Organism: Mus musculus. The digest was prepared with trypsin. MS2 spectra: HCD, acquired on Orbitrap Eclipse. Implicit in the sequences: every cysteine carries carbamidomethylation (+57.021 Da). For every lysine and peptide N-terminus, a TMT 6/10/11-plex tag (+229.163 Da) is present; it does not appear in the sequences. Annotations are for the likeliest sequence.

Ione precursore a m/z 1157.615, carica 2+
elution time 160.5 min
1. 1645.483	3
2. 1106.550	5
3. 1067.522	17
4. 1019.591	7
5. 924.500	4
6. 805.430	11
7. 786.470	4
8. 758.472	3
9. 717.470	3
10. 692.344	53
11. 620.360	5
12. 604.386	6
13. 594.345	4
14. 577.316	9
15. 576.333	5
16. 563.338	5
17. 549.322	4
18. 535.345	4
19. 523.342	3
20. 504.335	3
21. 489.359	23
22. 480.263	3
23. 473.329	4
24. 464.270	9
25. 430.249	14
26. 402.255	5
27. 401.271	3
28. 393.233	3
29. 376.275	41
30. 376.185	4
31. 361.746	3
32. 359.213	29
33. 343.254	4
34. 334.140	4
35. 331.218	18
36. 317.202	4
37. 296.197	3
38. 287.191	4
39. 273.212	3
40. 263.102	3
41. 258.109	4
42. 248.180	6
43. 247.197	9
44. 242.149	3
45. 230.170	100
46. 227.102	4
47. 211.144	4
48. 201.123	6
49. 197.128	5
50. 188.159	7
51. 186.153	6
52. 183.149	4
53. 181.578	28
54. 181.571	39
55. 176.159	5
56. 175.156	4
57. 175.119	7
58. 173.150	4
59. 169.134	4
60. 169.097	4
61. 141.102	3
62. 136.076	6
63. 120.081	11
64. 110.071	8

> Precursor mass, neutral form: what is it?
The expression (m/z − 1.00728) × 2 evaluates to 2313.215 Da.

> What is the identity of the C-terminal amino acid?
K = lysine.

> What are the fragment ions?
mz,ion
120.081,imm. F
230.170,cleaved tag
263.102,internal FD
331.218,a(1)
334.140,internal AFD
359.213,b(1)
376.185,internal FDL
376.275,y(1)
402.255,a(2)
430.249,b(2)
489.359,y(2)
549.322,a(3)
577.316,b(3)
604.386,y(3)
692.344,b(4)
717.470,y(4)
805.430,b(5)
1019.591,y(8)
1067.522,b(7)

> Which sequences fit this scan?
EAFDLFDIDGSGTIDLK (confident, 99%)

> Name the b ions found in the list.
b1, b2, b3, b4, b5 and b7.

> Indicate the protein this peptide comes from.
Centrin-4 (Cetn4, Q8K4K1), residues 31 to 47.